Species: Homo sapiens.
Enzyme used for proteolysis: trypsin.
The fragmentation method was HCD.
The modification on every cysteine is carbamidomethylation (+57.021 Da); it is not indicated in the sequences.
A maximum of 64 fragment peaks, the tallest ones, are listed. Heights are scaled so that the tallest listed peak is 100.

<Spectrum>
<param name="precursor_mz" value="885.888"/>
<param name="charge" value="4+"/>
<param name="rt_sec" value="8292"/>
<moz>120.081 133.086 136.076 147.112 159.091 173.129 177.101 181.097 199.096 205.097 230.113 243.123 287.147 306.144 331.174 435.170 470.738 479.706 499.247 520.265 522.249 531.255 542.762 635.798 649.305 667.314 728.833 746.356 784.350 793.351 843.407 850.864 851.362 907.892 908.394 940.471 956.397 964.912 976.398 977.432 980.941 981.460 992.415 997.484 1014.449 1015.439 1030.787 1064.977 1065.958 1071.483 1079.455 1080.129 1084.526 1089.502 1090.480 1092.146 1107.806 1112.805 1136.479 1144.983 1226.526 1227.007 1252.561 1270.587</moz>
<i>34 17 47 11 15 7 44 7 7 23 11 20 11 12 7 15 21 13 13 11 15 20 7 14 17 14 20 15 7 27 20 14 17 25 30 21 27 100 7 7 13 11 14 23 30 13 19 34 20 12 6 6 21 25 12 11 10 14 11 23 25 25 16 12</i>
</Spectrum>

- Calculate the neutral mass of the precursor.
  Computed: 3539.523 Da. Method: (m/z − 1.00728) × 4.

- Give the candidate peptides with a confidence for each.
  GFTM[+15.9949]IGEHSIYCTVNNDEGEWSGPPPECRGK
Conf.: 99%
Next best: none in contention

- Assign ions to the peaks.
  y17²⁺ = 964.912 | imm(Y) = 136.076 | a2 = 177.101 | y19²⁺ = 1064.977 | imm(F) = 120.081 | y16²⁺ 13C = 908.394 | y18²⁺ = 1014.449 | y14²⁺ = 793.351 | y17-NH3²⁺ = 956.397 | y21²⁺ = 1226.526 | b10 = 1089.502 | y16²⁺ = 907.892 | y9 = 997.484 | b2 = 205.097 | y20²⁺ = 1144.983 | y8²⁺ = 470.738 | y10 = 1084.526 | y8 = 940.471 | y13²⁺ = 728.833 | y7 = 843.407 | y15²⁺ 13C = 851.362 | y5 = 649.305 | b11 = 1252.561 | imm(W) = 159.091 | b4-H2O = 435.170 | y6 = 746.356 | y29³⁺ = 1112.805 | y15²⁺ = 850.864 | y11²⁺ = 635.798 | y26³⁺ = 992.415 | y9²⁺ = 499.247 | b9-H2O²⁺ = 479.706 | y11 = 1270.587 | b3 = 306.144 | b10-H2O = 1071.483 | y4 = 520.265 | y20-NH3²⁺ = 1136.479 | y1 = 147.112 | y10²⁺ = 542.762 | y14-H2O²⁺ = 784.350

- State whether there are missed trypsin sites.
  Total missed: 1 (after R29).

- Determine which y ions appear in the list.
  y1, y4, y5, y6, y7, y8, y9, y10, y11, y13, y14, y15, y16, y17, y18, y19, y20, y21, y26 and y29.